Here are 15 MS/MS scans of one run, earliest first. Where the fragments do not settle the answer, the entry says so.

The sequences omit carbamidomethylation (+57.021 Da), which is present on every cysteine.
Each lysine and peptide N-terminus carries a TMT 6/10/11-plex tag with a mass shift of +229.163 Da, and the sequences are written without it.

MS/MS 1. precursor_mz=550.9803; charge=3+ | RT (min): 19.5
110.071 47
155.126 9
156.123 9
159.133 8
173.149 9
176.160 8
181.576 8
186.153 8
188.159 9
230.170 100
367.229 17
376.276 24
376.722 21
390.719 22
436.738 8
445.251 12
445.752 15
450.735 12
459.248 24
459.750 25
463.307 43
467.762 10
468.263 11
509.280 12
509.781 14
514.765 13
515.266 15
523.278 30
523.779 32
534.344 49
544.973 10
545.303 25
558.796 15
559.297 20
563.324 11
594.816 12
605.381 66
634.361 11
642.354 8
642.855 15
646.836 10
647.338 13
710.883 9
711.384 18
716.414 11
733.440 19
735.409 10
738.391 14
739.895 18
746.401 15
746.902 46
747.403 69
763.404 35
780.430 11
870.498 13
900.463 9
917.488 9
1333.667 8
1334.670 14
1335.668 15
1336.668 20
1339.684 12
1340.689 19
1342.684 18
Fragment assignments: 376.276 is y1, 463.307 is y2, 534.344 is y3, 605.381 is y4, 733.440 is y5, 870.498 is y6, 642.354 is y10++, 367.229 is b1, 780.430 is b5, 390.719 is b5++, 917.488 is b6, 459.248 is b6++, 523.278 is b7++, 558.796 is b8++, 716.414 is y5-NH3, 563.324 is b3-NH3, 634.361 is b4-NH3, 763.404 is b5-NH3, 900.463 is b6-NH3, 450.735 is b6-NH3++, 514.765 is b7-NH3++, 544.973 is parent-NH3+++, 110.071 is imm(H), 230.170 is intact tag, 459.750 is b6++ isotope, 515.266 is b7-NH3++ isotope, 523.779 is b7++ isotope, 545.303 is parent-NH3+++ isotope, 559.297 is b8++ isotope, 642.855 is y10++ isotope
Peptide call: HGRAEHQAASK isolated at M+1 (0.99)
PTMs: only the fixed ones
Explained intensity: 59%
Bonds covered: 7 of 10
Taxon: Mus musculus

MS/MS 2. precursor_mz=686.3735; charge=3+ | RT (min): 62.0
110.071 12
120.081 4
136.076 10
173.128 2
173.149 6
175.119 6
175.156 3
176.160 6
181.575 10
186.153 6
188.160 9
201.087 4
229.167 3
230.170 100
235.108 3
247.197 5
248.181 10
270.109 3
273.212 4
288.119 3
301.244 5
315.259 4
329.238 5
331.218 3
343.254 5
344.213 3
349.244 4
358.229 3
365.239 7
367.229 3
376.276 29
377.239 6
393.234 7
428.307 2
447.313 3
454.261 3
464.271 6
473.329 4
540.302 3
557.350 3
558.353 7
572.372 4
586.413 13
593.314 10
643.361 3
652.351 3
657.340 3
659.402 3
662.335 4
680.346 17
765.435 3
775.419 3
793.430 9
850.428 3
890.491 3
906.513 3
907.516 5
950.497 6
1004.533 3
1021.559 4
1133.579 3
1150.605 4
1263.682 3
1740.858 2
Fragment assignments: 376.276 is y1, 907.516 is y7, 454.261 is y7++, 1021.559 is y8, 1150.605 is y9, 1263.682 is y10, 393.234 is b1, 464.271 is b2, 593.314 is b3, 680.346 is b4, 793.430 is b5, 906.513 is b6, 572.372 is y3-NH3, 659.402 is y4-NH3, 890.491 is y7-NH3, 1004.533 is y8-NH3, 1133.579 is y9-NH3, 662.335 is b4-H2O, 775.419 is b5-H2O, 365.239 is a1, 652.351 is a4, 765.435 is a5, 270.109 is internal AES-H2O, 288.119 is internal AES, 136.076 is imm(Y), 230.170 is intact tag
Peptide call: YAESILENGSSSGRK isolated at M+1 (0.99)
PTMs: only the fixed ones
Explained intensity: 57%
Bonds covered: 9 of 14
Taxon: Mus musculus

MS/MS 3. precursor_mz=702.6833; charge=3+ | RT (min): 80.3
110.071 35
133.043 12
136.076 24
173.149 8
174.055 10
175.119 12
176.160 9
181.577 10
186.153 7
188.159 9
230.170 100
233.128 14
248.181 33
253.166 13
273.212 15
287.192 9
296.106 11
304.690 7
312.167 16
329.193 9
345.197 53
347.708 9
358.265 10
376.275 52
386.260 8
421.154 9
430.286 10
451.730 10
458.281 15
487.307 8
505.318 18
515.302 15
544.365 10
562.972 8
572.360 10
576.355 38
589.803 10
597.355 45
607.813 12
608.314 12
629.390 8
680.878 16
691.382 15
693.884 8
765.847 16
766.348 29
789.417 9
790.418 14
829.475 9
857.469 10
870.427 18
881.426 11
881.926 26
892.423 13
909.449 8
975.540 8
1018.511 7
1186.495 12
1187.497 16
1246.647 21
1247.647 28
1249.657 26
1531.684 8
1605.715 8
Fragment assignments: 376.275 is y1, 505.318 is y2, 253.166 is y2++, 576.355 is y3, 691.382 is y4, 909.449 is y5, 881.426 is y11++, 345.197 is b1, 458.281 is b2, 765.847 is b9++, 358.265 is y1-H2O, 487.307 is y2-H2O, 892.423 is y5-NH3, 597.355 is b3-NH3, 347.708 is b4-NH3++, 857.469 is b5-NH3, 430.286 is a2, 421.154 is internal PYC, 133.043 is imm(C(cam)), 136.076 is imm(Y), 230.170 is intact tag, 766.348 is b9++ isotope
Peptide call: DIRPYCYW[Dioxidation]DAEK (0.90)
PTMs: dioxidation on W8
Explained intensity: 49%
Bonds covered: 7 of 11
Taxon: Mus musculus

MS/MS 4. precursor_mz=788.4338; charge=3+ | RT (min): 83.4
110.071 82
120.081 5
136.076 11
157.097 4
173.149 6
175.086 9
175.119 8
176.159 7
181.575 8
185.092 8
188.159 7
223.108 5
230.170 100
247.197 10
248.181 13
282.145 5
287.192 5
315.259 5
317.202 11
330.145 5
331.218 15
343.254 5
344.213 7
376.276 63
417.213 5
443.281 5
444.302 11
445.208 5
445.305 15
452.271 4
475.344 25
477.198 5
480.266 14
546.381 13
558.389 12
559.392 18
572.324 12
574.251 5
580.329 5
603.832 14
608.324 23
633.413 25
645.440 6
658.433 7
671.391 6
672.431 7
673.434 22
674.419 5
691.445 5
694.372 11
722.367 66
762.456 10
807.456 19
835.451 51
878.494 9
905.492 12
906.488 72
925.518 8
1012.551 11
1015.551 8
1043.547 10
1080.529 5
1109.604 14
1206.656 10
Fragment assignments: 376.276 is y1, 475.344 is y2, 546.381 is y3, 633.413 is y4, 762.456 is y5, 925.518 is y6, 1012.551 is y7, 1109.604 is y8, 1206.656 is y9, 603.832 is y9++, 317.202 is b1, 480.266 is b2, 608.324 is b3, 722.367 is b4, 835.451 is b5, 906.488 is b6, 1043.547 is b7, 452.271 is a2, 580.329 is a3, 694.372 is a4, 807.456 is a5, 878.494 is a6, 1015.551 is a7, 157.097 is internal PS-CO, 185.092 is internal PS, 282.145 is internal PPS, 445.208 is internal PPSY, 477.198 is internal PSYE, 574.251 is internal PPSYE, 110.071 is imm(H), 136.076 is imm(Y), 230.170 is intact tag
Peptide call: SYQNLAHLPPSYESAVK isolated at M+1 (0.99)
PTMs: only the fixed ones
Explained intensity: 73%
Bonds covered: 16 of 16
Taxon: Mus musculus

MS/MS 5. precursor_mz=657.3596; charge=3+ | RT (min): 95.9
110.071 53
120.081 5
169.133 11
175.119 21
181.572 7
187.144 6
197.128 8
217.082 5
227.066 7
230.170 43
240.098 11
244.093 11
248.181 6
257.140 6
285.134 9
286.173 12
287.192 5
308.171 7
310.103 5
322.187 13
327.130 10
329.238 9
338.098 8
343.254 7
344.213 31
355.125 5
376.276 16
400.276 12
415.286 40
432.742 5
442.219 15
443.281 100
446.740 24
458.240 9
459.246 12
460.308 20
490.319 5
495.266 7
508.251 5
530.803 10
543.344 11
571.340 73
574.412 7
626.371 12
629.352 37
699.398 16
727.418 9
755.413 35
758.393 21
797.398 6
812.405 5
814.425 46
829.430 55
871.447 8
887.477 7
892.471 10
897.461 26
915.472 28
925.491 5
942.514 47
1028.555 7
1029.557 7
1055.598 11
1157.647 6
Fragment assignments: 175.119 is y1, 322.187 is y2, 459.246 is y3, 629.352 is y5, 758.393 is y6, 829.430 is y7, 942.514 is y8, 1055.598 is y9, 287.192 is b1, 344.213 is b2, 443.281 is b3, 571.340 is b4, 699.398 is b5, 814.425 is b6, 915.472 is b7, 1028.555 is b8, 442.219 is y3-NH3, 812.405 is y7-NH3, 925.491 is y8-NH3, 797.398 is b6-NH3, 897.461 is b7-H2O, 415.286 is a3, 543.344 is a4, 887.477 is a7, 217.082 is internal DT, 244.093 is internal QD, 257.140 is internal HF-CO, 285.134 is internal HF, 308.171 is internal GLH, 110.071 is imm(H), 120.081 is imm(F), 230.170 is intact tag, 1029.557 is b8 isotope
Peptide call: GGVQQDTILAEGLHFR (0.99)
PTMs: only the fixed ones
Explained intensity: 72%
Bonds covered: 14 of 15
Taxon: Mus musculus
Specificity: one end was not made by the enzyme

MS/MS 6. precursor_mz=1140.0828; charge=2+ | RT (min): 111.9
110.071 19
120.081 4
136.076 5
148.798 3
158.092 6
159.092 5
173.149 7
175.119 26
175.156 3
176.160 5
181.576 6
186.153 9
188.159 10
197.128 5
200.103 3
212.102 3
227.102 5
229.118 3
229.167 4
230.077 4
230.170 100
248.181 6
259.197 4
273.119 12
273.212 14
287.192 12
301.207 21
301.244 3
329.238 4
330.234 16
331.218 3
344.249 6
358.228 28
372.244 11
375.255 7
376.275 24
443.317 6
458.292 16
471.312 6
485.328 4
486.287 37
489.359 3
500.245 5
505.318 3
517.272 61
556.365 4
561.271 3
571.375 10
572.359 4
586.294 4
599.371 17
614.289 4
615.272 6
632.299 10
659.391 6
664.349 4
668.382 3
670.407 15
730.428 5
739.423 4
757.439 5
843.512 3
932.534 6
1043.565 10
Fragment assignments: 175.119 is y1, 517.272 is y5, 632.299 is y6, 287.192 is b1, 358.228 is b2, 486.287 is b3, 599.371 is b4, 670.407 is b5, 757.439 is b6, 1043.565 is b9, 158.092 is y1-NH3, 273.119 is y2-NH3, 500.245 is y5-NH3, 614.289 is y6-H2O, 615.272 is y6-NH3, 739.423 is b6-H2O, 259.197 is a1, 330.234 is a2, 458.292 is a3, 571.375 is a4, 200.103 is internal AQ, 229.118 is internal LD, 230.077 is internal N[Deamidated]GG, 136.076 is imm(Y), 159.092 is imm(W), 230.170 is intact tag
Peptide call: GAQIASTGQLYAAWN[Deamidated]GGLDR (0.80)

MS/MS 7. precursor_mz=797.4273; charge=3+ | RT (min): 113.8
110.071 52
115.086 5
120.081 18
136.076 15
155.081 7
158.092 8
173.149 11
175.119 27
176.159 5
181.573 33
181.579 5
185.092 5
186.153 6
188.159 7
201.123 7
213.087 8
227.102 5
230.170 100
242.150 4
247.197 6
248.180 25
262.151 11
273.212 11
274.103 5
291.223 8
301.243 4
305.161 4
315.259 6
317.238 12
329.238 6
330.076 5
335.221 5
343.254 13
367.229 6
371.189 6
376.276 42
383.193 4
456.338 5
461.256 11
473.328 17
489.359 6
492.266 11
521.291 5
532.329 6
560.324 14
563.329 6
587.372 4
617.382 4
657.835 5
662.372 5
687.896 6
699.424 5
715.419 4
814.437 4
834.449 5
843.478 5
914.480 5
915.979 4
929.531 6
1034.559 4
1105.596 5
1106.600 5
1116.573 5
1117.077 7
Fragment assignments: 175.119 is y1, 563.329 is y4, 834.449 is y7, 1034.559 is y9, 1105.596 is y10, 687.896 is y12++, 461.256 is b3, 560.324 is b4, 158.092 is y1-NH3, 305.161 is y2-NH3, 532.329 is a4, 120.081 is imm(F), 230.170 is intact tag, 1106.600 is y10 isotope
Peptide call: GSSVPENDRLASIAAELQFR isolated at M+1 (0.90)
PTMs: only the fixed ones
Explained intensity: 33%
Bonds covered: 8 of 19

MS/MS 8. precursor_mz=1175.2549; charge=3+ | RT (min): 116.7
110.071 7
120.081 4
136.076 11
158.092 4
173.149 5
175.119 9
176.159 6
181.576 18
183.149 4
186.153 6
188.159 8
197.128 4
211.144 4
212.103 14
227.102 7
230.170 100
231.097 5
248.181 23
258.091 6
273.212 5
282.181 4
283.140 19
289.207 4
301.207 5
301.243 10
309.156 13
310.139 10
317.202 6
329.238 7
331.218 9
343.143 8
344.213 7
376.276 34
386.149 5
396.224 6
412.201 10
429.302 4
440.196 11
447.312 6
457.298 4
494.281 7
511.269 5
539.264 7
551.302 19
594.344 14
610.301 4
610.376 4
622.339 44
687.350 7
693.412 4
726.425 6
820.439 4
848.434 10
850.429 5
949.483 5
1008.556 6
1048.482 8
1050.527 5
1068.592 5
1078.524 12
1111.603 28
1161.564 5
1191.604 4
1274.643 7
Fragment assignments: 175.119 is y1, 726.425 is y7, 1008.556 is y10, 329.238 is b1, 687.350 is b4, 1048.482 is b7, 1161.564 is b8, 1274.643 is b9, 850.429 is b13++, 158.092 is y1-NH3, 301.243 is a1, 230.170 is intact tag
Peptide call: VNEDTMELIRGPDGVCIPCQPGQPGQLVGR isolated at M+2 (0.90)
PTMs: only the fixed ones
Explained intensity: 26%
Bonds covered: 9 of 29
Taxon: Mus musculus

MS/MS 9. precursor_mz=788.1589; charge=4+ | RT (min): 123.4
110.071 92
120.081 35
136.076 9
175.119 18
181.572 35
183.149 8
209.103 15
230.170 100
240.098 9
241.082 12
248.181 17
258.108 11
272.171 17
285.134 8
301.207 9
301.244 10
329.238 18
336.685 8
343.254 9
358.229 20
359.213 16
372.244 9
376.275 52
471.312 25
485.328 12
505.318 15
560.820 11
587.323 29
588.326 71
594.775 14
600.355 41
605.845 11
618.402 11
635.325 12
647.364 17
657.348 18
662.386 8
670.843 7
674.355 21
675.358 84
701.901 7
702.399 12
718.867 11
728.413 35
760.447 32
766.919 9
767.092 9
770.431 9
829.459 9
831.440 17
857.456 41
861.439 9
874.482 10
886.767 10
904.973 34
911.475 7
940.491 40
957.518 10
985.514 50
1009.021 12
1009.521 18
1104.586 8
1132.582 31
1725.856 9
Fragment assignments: 376.275 is y1, 505.318 is y2, 618.402 is y3, 702.399 is y9++, 766.919 is y10++, 831.440 is y11++, 904.973 is y12++, 940.491 is y13++, 1009.021 is y14++, 358.229 is b1, 471.312 is b2, 600.355 is b3, 728.413 is b4, 857.456 is b5, 985.514 is b6, 1132.582 is b7, 635.325 is b8++, 670.843 is b9++, 829.459 is a5, 957.518 is a6, 1104.586 is a7, 209.103 is internal HA, 240.098 is internal EQ-H2O, 258.108 is internal EQ, 285.134 is internal FH, 110.071 is imm(H), 120.081 is imm(F), 230.170 is intact tag, 1009.521 is y14++ isotope
Peptide call: QLEQEQFHAFEEMIQRQELEK isolated at M+1 (0.99)
PTMs: only the fixed ones
Explained intensity: 56%
Bonds covered: 15 of 20
Taxon: Mus musculus

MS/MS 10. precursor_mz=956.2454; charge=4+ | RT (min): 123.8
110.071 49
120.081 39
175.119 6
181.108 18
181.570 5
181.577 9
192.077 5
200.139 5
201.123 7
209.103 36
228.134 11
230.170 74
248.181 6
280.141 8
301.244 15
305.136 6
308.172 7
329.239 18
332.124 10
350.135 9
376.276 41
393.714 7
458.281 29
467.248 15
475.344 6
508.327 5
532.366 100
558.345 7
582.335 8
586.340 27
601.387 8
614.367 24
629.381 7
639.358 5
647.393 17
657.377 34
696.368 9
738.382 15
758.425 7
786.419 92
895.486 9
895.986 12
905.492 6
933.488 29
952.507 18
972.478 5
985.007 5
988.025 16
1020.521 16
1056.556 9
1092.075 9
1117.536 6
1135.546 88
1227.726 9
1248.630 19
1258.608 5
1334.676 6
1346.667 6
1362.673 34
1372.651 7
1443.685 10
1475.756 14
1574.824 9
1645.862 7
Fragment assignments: 376.276 is y1, 475.344 is y2, 532.366 is y3, 647.393 is y4, 508.327 is y7++, 329.239 is b1, 458.281 is b2, 586.340 is b3, 657.377 is b4, 786.419 is b5, 933.488 is b6, 1020.521 is b7, 1135.546 is b8, 1248.630 is b9, 1362.673 is b10, 1475.756 is b11, 1574.824 is b12, 1645.862 is b13, 629.381 is y4-H2O, 1227.726 is y9-CH4SO, 1117.536 is b8-H2O, 301.244 is a1, 558.345 is a3, 758.425 is a5, 905.492 is a6, 1334.676 is a10, 181.108 is internal AH-CO, 200.139 is internal LN-CO, 209.103 is internal AH, 228.134 is internal LN, 280.141 is internal AHA, 308.172 is internal VAH, 332.124 is internal FSD-H2O, 350.135 is internal FSD, 110.071 is imm(H), 120.081 is imm(F), 230.170 is intact tag
Peptide call: VEQAEFSDLNLVAHANGGFSVDM[Oxidation]EVLRN[Deamidated]GVK isolated at M+1 (0.90)
PTMs: oxidation on M23 and deamidation on N28
Explained intensity: 79%
Bonds covered: 18 of 30
Taxon: Mus musculus

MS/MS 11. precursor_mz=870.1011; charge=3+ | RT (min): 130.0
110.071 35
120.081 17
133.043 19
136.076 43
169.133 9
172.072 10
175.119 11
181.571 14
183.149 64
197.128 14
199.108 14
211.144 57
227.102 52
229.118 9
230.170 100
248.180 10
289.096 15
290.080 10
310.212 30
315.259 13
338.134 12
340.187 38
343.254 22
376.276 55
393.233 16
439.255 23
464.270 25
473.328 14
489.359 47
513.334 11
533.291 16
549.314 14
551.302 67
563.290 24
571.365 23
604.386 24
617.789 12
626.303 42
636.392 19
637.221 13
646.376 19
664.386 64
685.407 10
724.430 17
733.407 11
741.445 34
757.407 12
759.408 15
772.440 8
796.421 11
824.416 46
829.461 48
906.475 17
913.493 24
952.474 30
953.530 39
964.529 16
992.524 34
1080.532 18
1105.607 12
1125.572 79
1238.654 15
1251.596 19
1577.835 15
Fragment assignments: 175.119 is y1, 549.314 is y5, 757.407 is y7, 953.530 is y9, 343.254 is b1, 571.365 is b3, 685.407 is b5, 772.440 is b6, 829.461 is b7, 992.524 is b8, 1105.607 is b9, 315.259 is a1, 964.529 is a8, 110.071 is imm(H), 120.081 is imm(F), 133.043 is imm(C(cam)), 136.076 is imm(Y), 230.170 is intact tag
Peptide call: IIDGGSGYLCEMEPVAHFGLGR isolated at M+1 (0.99)
PTMs: only the fixed ones
Explained intensity: 28%
Bonds covered: 11 of 21
Taxon: Mus musculus

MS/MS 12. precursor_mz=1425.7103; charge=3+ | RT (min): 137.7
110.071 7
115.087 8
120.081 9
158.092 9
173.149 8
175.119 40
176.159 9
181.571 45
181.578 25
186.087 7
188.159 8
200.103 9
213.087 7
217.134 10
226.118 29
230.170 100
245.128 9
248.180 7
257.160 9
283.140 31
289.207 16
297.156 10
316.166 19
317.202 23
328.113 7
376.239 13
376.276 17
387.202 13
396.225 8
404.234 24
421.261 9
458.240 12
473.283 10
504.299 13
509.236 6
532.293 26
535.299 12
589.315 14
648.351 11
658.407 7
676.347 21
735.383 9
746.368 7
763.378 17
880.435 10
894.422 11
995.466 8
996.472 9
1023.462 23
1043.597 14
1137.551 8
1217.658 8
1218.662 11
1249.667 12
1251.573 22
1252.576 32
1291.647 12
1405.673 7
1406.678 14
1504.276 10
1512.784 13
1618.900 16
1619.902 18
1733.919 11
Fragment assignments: 175.119 is y1, 473.283 is y5, 1043.597 is y11, 1217.658 is y13, 317.202 is b1, 404.234 is b2, 532.293 is b3, 589.315 is b4, 676.347 is b5, 763.378 is b6, 894.422 is b7, 1023.462 is b8, 1251.573 is b10, 158.092 is y1-NH3, 257.160 is y2-NH3, 289.207 is a1, 376.239 is a2, 504.299 is a3, 648.351 is a5, 735.383 is a6, 995.466 is a8, 200.103 is internal AGA, 283.140 is internal PGQ, 297.156 is internal PQA, 316.166 is internal PFA, 328.113 is internal PDD, 387.202 is internal PFAA, 396.225 is internal PGQL, 458.240 is internal PFAAA, 120.081 is imm(F), 230.170 is intact tag, 996.472 is a8 isotope, 1218.662 is y13 isotope, 1252.576 is b10 isotope
Peptide call: SSQGSSMEIDPQATEPGQLRPDDSLTVSSPFAAAIAGAVR isolated at M+2 (0.70) or SSQGSSMEIDPQATEPGQ[Deamidated]LRPDDSLTVSSPFAAAIAGAVR isolated at M+1 (0.10) or SSQGSSMEIDPQ[Deamidated]ATEPGQLRPDDSLTVSSPFAAAIAGAVR isolated at M+1 (0.10)
Taxon: Mus musculus

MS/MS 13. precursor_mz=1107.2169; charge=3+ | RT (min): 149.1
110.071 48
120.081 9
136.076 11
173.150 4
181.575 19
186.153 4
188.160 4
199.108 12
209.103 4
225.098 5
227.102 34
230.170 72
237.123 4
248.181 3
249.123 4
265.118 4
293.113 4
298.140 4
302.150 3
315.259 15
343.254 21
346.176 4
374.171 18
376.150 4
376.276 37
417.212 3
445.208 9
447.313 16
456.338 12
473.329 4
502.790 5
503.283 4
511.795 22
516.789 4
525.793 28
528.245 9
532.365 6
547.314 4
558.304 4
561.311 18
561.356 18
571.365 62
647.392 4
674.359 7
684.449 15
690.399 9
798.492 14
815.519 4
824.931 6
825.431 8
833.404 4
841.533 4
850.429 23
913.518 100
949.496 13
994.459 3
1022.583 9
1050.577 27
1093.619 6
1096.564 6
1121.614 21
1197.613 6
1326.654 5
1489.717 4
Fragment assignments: 376.276 is y1, 447.313 is y2, 561.356 is y3, 690.399 is y4, 850.429 is y5, 949.496 is y6, 1096.564 is y7, 1197.613 is y8, 1326.654 is y9, 1489.717 is y10, 343.254 is b1, 456.338 is b2, 571.365 is b3, 684.449 is b4, 798.492 is b5, 913.518 is b6, 1050.577 is b7, 525.793 is b7++, 1121.614 is b8, 561.311 is b8++, 674.359 is b10++, 833.404 is y5-NH3, 516.789 is b7-H2O++, 824.931 is b13-H2O++, 315.259 is a1, 1022.583 is a7, 1093.619 is a8, 199.108 is internal PE-CO, 209.103 is internal HA, 227.102 is internal PE, 237.123 is internal TY-CO, 249.123 is internal TF, 265.118 is internal TY, 293.113 is internal YE, 298.140 is internal APE, 374.171 is internal PEF, 445.208 is internal APEF, 110.071 is imm(H), 120.081 is imm(F), 136.076 is imm(Y), 230.170 is intact tag, 825.431 is b13-H2O++ isotope
Peptide call: ILDINDHAPEFATYYETFVCENAK isolated at M+1 (0.99)
PTMs: only the fixed ones
Explained intensity: 86%
Bonds covered: 19 of 23
Taxon: Mus musculus

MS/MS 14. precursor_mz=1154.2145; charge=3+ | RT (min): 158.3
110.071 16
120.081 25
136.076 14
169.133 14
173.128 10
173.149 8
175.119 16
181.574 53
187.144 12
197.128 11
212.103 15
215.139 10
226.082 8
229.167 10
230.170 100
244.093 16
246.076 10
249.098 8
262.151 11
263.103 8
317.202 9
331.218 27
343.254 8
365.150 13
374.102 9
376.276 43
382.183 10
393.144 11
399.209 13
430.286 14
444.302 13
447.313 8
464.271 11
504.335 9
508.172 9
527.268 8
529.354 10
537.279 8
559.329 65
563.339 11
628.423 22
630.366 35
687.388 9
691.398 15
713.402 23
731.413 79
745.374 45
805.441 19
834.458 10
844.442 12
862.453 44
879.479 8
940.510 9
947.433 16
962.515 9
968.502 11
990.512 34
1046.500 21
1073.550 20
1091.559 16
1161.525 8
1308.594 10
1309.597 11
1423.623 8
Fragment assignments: 175.119 is y1, 262.151 is y2, 399.209 is y3, 527.268 is y4, 745.374 is y6, 947.433 is y8, 1046.500 is y9, 1161.525 is y10, 1308.594 is y11, 1423.623 is y12, 331.218 is b1, 444.302 is b2, 559.329 is b3, 630.366 is b4, 731.413 is b5, 862.453 is b6, 990.512 is b7, 1091.559 is b8, 382.183 is y3-NH3, 713.402 is b5-H2O, 844.442 is b6-H2O, 1073.550 is b8-H2O, 834.458 is a6, 962.515 is a7, 187.144 is internal TL-CO, 197.128 is internal TL-H2O, 215.139 is internal TL, 244.093 is internal QD, 263.103 is internal DF, 110.071 is imm(H), 120.081 is imm(F), 230.170 is intact tag, 1309.597 is y11 isotope
Peptide call: TLDATMQTLQDM[Oxidation]LTVEDFDVSDAFQHSR isolated at M+1 (0.99)
PTMs: oxidation on M12
Explained intensity: 65%
Bonds covered: 18 of 27
Taxon: Mus musculus

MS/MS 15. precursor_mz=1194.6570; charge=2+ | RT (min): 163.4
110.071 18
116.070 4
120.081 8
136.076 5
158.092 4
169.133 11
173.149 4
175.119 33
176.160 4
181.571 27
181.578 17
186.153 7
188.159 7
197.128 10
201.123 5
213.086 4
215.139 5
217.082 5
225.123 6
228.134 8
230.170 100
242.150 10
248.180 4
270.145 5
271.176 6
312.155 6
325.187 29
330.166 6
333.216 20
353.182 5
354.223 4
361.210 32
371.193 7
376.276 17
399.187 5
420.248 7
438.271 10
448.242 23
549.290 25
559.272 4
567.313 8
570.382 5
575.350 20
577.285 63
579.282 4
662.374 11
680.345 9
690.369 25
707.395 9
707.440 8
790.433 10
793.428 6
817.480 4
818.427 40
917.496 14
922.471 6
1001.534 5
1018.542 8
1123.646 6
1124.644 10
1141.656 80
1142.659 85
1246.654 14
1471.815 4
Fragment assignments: 175.119 is y1, 575.350 is y5, 817.480 is y7, 1141.656 is y10, 361.210 is b1, 448.242 is b2, 577.285 is b3, 690.369 is b4, 818.427 is b5, 917.496 is b6, 1018.542 is b7, 1246.654 is b9, 158.092 is y1-NH3, 271.176 is y2-NH3, 1123.646 is y10-H2O, 559.272 is b3-H2O, 333.216 is a1, 420.248 is a2, 549.290 is a3, 662.374 is a4, 790.433 is a5, 169.133 is internal PV-CO, 197.128 is internal PV, 201.123 is internal VT, 213.086 is internal DP, 215.139 is internal TL, 217.082 is internal SE, 228.134 is internal QV, 242.150 is internal LQ, 312.155 is internal DPV, 325.187 is internal PVQ, 330.166 is internal SEL, 353.182 is internal ELQ-H2O, 371.193 is internal ELQ, 438.271 is internal PVQL, 567.313 is internal PVQLE, 230.170 is intact tag, 1124.644 is y10-H2O isotope, 1142.659 is y10 isotope
Peptide call: MSELQVTLDPVQLESSLLR isolated at M+1 (0.99)
PTMs: only the fixed ones
Explained intensity: 79%
Bonds covered: 11 of 18
Taxon: Mus musculus

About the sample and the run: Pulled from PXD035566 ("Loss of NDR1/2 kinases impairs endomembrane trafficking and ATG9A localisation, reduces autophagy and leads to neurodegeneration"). organism=Mus musculus. Conditions of this sample: strain: C57BL/6J background; material: hippocampus; time: postnatal day 20; extract: total proteome (phospho-enrichment flow-through), high-pH reversed-phase fraction; tmt mix: 5 control and 5 Ndr1/2 double knockout hippocampi; fraction: high-pH fraction 4. Protein digestion was performed with trypsin. Spectra from Orbitrap Eclipse, fragmentation method HCD.